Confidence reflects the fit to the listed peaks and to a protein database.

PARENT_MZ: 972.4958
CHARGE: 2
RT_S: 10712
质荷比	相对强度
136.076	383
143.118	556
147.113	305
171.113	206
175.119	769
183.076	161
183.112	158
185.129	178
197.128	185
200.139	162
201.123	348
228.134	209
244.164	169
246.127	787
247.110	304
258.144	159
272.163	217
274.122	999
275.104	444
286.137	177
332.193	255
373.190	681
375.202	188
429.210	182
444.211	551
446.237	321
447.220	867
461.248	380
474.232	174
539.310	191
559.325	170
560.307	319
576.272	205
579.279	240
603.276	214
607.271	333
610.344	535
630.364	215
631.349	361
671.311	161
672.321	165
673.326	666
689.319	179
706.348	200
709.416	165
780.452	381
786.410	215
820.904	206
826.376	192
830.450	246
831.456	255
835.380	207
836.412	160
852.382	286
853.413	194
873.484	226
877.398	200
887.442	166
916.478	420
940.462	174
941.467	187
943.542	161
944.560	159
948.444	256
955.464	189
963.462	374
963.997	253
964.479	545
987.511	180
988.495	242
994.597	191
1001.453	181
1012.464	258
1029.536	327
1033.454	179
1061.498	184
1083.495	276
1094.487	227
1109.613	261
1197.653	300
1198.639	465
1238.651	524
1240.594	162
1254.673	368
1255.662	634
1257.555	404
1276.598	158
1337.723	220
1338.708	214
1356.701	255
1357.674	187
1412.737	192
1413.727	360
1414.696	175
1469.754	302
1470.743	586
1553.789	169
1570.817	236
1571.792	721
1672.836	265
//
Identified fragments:
| m/z | ion |
|---|---|
| 175.119 | y_1+ +R |
| 539.310 | y_4+ +HNL |
| 610.344 | y_5+ +A |
| 709.416 | y_6+ +V |
| 780.452 | y_7+ +A |
| 994.597 | y_9+ +TI |
| 1109.613 | y_10+ +D |
| 1238.651 | y_11+ +E |
| 1337.723 | y_12+ +V |
| 1672.836 | y_15+ +GDY |
| 887.442 | y_16++ +T |
| 171.113 | b_1+ +[+57.0215]-L |
| 272.163 | b_2+ +T |
| 444.211 | b_4+ +GD |
| 607.271 | b_5+ +Y |
| 706.348 | b_6+ +V |
| 835.380 | b_7+ +E |
| 1033.454 | b_9-H2O+ |
| 143.118 | a_1+ |
| 244.164 | a_2+ |
| 579.279 | a_5+ |
| 963.997 | p-NH3++ |
| 136.076 | immonium Y |
Matches:
  [+57.0215]-LTGDYVEDTIAVAHNLR (0.85)
  something else (0.15)
Elemental formula: C84H134N24O29 | Calculated monoisotopic mass: 1942.9749 Da | Intensity explained: 24% | Cleavages seen: 12 of 16

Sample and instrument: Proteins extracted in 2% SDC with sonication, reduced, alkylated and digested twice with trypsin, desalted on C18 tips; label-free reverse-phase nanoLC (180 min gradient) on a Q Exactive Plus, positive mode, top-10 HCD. Sample details: organism: Synechococcus; treatment: cyanophage infection. Enzyme used for proteolysis: trypsin. Peptides were fragmented with HCD.